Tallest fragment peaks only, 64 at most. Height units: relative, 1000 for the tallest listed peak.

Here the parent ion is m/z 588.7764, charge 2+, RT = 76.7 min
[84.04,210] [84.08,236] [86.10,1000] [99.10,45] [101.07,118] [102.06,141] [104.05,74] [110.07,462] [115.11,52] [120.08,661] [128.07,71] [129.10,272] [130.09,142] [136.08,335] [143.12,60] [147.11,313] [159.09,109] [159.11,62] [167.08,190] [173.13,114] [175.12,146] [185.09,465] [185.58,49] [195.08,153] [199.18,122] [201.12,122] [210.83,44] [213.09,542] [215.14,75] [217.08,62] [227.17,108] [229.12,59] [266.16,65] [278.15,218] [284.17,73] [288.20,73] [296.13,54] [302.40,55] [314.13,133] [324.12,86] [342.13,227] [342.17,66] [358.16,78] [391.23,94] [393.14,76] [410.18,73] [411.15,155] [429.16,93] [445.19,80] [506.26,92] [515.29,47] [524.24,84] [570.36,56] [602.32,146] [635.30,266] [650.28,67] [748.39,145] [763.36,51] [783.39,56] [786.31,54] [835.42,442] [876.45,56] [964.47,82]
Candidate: [Delta:H(2)C(2)]-EGESLEDLMK - 80%
Peak identities:
| m/z | ion |
|---|---|
| 84.04 | immonium E-H2O |
| 84.08 | immonium K-NH3 |
| 86.10 | immonium L/I |
| 102.06 | immonium E |
| 104.05 | immonium M |
| 128.07 | a_1 |
| 129.10 | y_1-H2O |
| 130.09 | y_1-NH3 |
| 147.11 | y_1 |
| 173.13 | internal SL-CO |
| 185.09 | a_2 |
| 195.08 | b_2-H2O |
| 201.12 | internal SL |
| 213.09 | b_2 |
| 217.08 | internal ES |
| 229.12 | internal DL |
| 278.15 | y_2 |
| 314.13 | a_3 |
| 324.12 | b_3-H2O |
| 342.13 | b_3 |
| 358.16 | internal LED |
| 391.23 | y_3 |
| 411.15 | b_4-H2O |
| 429.16 | b_4 |
| 445.19 | internal SLED |
| 506.26 | y_4 |
| 635.30 | y_5 |
| 748.39 | y_6 |
| 786.31 | b_7 |
| 835.42 | y_7 |
| 964.47 | y_8 |

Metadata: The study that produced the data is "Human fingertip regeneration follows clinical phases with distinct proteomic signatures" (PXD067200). Organism of origin: Homo sapiens. Experimental condition: material: wound fluid; clinical group: fingertip amputation wound; treatment: silicone finger cap. Digestion: trypsin. The peptides were measured on Q Exactive HF.